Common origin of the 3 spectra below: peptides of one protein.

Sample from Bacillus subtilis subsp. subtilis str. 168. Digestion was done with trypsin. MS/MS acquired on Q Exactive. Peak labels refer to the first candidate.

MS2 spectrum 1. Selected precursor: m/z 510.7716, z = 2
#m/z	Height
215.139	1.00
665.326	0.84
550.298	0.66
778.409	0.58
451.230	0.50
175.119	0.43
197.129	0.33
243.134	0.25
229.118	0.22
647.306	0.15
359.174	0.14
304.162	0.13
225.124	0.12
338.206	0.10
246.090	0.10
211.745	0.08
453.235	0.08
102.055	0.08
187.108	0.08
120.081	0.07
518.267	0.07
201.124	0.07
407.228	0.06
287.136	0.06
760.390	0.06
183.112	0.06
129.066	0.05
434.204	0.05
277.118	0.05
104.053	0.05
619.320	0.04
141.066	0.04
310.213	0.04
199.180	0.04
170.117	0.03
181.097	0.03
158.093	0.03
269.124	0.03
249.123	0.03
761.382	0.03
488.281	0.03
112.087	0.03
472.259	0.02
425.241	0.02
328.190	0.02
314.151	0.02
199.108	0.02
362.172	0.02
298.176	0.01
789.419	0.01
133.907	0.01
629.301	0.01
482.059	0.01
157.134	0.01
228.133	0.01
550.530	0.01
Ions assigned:
y1 175.119
y2 304.162
y3 451.230
y4 550.298
y5 665.326
y6 778.409
b2 243.134
y1-NH3 158.093
y2-NH3 287.136
y3-NH3 434.204
y6-NH3 761.382
b2-H2O 225.124
b3-H2O 338.206
b4-H2O 453.235
a1 102.055
a2 215.139
internal LD-CO 201.124
internal LD 229.118
internal FE-CO 249.123
internal FE 277.118
internal LDV 328.190
internal DVF 362.172
imm. R-NH3 112.087
imm. F 120.081
Peptide matches:
- ELLDVFER - 99%

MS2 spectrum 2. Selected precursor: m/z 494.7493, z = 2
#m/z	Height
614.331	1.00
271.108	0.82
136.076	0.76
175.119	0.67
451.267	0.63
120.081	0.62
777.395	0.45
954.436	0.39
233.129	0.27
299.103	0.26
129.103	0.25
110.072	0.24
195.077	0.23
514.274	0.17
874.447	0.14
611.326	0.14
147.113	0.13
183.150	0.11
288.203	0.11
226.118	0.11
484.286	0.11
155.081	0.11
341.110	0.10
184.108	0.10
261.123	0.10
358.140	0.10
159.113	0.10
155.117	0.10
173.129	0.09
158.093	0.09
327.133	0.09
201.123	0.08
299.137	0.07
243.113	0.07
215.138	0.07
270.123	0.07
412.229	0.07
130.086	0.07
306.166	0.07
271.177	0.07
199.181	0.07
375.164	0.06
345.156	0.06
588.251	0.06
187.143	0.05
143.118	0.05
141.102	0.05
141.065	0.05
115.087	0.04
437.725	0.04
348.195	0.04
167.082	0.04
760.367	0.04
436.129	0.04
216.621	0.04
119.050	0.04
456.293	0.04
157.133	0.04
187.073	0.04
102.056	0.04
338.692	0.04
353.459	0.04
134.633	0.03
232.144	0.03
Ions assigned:
y1 175.119
y2 288.203
y3 451.267
y4 614.331
y5 777.395
y6 874.447
y6++ 437.725
b3 375.164
y1-NH3 158.093
y2-NH3 271.177
y5-NH3 760.367
b2-NH3 195.077
b3-NH3 358.140
a2 184.108
internal PY-CO 233.129
internal PY 261.123
internal YY-CO 299.137
internal YY 327.133
imm. Y 136.076
Peptide matches:
- NPYYYLR - 99%

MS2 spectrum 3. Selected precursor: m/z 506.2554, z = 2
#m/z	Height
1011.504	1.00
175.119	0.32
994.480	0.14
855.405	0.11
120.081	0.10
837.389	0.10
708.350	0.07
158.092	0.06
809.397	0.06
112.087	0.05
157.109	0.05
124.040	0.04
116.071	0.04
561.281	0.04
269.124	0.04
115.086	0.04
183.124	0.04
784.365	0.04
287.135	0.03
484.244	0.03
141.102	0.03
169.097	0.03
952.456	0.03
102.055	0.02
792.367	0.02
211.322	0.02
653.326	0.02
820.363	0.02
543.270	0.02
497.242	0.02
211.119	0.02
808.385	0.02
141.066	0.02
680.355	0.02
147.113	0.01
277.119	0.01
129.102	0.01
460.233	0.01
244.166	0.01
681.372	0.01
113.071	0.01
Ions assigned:
y1 175.119
y5 653.326
y6 784.365
y7 855.405
b4 460.233
b5 561.281
b6 708.350
b7 837.389
y1-H2O 157.109
y1-NH3 158.092
y2-NH3 287.135
b2-NH3 211.119
b5-H2O 543.270
b7-NH3 820.363
a6 680.355
a7 809.397
precursor 1011.504
imm. E 102.055
imm. R-NH3 112.087
imm. F 120.081
Peptide matches:
- RAMTTFER - 99%

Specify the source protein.
Fructose-1,6-bisphosphatase class 3 (fbp, Q45597).

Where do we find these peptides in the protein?
ELLDVFER (436-443), RAMTTFER (478-485), NPYYYLR (499-505).

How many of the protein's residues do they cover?
The peptides include 23 of the 641 residues of the protein (4%).